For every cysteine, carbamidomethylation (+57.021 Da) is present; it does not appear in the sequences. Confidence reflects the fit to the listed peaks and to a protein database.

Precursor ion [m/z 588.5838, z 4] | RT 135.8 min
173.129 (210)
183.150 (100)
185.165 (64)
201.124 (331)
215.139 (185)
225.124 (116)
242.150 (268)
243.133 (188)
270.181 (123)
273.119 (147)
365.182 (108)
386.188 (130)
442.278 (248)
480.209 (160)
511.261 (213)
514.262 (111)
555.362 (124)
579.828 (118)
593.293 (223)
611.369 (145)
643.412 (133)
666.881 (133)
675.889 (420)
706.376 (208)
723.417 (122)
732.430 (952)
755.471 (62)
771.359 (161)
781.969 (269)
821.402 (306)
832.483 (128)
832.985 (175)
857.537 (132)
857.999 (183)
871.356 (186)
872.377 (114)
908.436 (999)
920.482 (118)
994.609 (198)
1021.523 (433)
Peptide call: IQSGQSSTVIENIHTIIAAAAVK (confidence 90%)
Formula: C102H175N29O34
Error: +8.7 ppm
Share of listed intensity explained: 41%
Organism: Homo sapiens
Order taken from the database: I1-Q2, S3-Q5, N12-I13, T15-I16, I17-K23
Fragment annotation:
173.129 (210) <none>
183.150 (100) <none>
185.165 (64) <none>
201.124 (331) <none>
215.139 (185) <none>
225.124 (116) <b2-NH3>
242.150 (268) <b2>
243.133 (188) <none>
270.181 (123) <none>
273.119 (147) <internal-QSG>
365.182 (108) <none>
386.188 (130) <none>
442.278 (248) <none>
480.209 (160) <none>
511.261 (213) <none>
514.262 (111) <b5>
555.362 (124) <none>
579.828 (118) <none>
593.293 (223) <none>
611.369 (145) <y12++>
643.412 (133) <y7>
666.881 (133) <y13-H2O++>
675.889 (420) <y13++>
706.376 (208) <none>
723.417 (122) <y14-H2O++>
732.430 (952) <y14++>
755.471 (62) <none>
771.359 (161) <b8-H2O>
781.969 (269) <y15++>
821.402 (306) <none>
832.483 (128) <y16++>
832.985 (175) <y16++ M+1>
857.537 (132) <y9>
857.999 (183) <none>
871.356 (186) <none>
872.377 (114) <none>
908.436 (999) <none>
920.482 (118) <none>
994.609 (198) <y10>
1021.523 (433) <none>

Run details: Sample: Homo sapiens. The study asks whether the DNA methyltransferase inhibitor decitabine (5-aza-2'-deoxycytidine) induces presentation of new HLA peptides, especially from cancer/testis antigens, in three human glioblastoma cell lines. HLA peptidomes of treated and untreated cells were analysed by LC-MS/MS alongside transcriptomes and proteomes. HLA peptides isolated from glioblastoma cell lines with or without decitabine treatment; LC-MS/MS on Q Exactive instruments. Sample conditions: material: glioblastoma cell line cells. Fragmentation: HCD.